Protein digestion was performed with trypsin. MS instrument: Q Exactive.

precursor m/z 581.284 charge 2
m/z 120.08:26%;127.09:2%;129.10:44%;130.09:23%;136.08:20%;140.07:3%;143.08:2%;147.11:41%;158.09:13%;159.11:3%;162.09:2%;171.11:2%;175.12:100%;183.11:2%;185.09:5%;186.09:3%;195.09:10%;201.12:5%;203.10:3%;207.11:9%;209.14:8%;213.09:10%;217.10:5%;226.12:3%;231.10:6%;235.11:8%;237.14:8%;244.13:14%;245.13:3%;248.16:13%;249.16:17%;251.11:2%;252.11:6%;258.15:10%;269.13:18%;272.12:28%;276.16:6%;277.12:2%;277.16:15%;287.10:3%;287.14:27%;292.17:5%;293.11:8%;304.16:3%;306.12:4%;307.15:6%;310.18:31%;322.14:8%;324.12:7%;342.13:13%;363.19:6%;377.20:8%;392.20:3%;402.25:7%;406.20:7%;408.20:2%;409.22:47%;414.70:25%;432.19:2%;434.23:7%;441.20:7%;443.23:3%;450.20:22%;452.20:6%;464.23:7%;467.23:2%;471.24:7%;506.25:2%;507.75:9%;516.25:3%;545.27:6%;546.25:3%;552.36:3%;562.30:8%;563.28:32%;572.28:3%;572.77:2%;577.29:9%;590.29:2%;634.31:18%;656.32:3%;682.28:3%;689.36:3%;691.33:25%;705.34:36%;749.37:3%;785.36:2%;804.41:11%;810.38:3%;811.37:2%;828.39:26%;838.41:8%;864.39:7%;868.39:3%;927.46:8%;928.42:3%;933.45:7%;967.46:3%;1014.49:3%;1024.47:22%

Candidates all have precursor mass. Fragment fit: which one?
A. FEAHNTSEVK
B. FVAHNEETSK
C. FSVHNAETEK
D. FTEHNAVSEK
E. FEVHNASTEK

Best fit: C
The number of matched b and y ions is 4 for A, 5 for B, 16 for C, 5 for D and 8 for E.

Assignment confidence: very high
Assignments: imm F 120.08 | y1-H2O 129.10 | y1-NH3 130.09 | y1 147.11 | a2 207.11 | b2-H2O 217.10 | b2 235.11 | y2-H2O 258.15 | y2 276.16 | y3 377.20 | y7++ 414.70 | int(HNAE) 452.20 | y8++ 464.23 | b4 471.24 | y4 506.25 | y9++ 507.75 | precursor-H2O++ 572.28 | precursor-NH3++ 572.77 | y5 577.29 | b6 656.32 | y6 691.33 | b7 785.36 | y7-H2O 810.38 | y7-NH3 811.37 | y7 828.39 | b8-H2O 868.39 | y8 927.46 | y9 1014.49